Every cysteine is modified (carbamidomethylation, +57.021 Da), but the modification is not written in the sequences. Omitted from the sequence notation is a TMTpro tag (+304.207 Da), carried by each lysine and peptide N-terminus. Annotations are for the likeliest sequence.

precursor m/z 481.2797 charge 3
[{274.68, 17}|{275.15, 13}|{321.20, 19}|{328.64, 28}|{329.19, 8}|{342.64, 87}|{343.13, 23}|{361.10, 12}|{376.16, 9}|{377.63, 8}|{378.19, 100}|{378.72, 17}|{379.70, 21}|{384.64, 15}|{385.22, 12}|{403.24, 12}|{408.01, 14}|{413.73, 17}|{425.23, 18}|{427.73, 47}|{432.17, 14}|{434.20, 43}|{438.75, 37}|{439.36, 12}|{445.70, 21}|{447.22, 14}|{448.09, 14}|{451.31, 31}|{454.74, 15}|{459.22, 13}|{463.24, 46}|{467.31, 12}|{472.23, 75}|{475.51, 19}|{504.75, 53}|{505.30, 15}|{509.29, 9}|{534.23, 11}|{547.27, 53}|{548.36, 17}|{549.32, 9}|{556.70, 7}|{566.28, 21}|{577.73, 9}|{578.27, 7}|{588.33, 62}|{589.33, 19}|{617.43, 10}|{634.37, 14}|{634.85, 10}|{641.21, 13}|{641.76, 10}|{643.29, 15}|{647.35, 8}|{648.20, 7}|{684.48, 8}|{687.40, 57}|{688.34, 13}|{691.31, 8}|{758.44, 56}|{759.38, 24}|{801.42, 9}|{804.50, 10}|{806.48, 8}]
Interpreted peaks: b3^2 342.64 | b4^2 378.19 | y6^2 379.70 | y3 425.23 | b5^2 427.73 | b1 434.20 | y8^2 504.75 | b6^2 509.29 | b2 547.27 | b2+i 548.36 | b7^2 577.73 | y4 588.33 | y4+i 589.33 | b8^2 634.37 | b3 684.48 | y5 687.40 | y5+i 688.34 | y6 758.44 | y6+i 759.38
Shortlist: {"ELHAVYHLR": "99%"}
PTMs: only the fixed ones; Theoretical neutral mass: 1440.8162 Da; Precursor error: +0.7 ppm; Bonds covered: 8 of 8; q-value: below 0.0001; Organism: Streptomyces formicae; Order taken from the database: none

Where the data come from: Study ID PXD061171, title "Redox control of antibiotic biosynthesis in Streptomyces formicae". The sample was taken from Streptomyces formicae. Recorded for this sample: material: whole-cell biomass; medium: SFM agar; time: 5 days growth. The enzyme used for digestion was trypsin. Precursors were fragmented using CID; instrument: Orbitrap Eclipse. Low-resolution MS/MS; allow 0.5 m/z on fragment masses.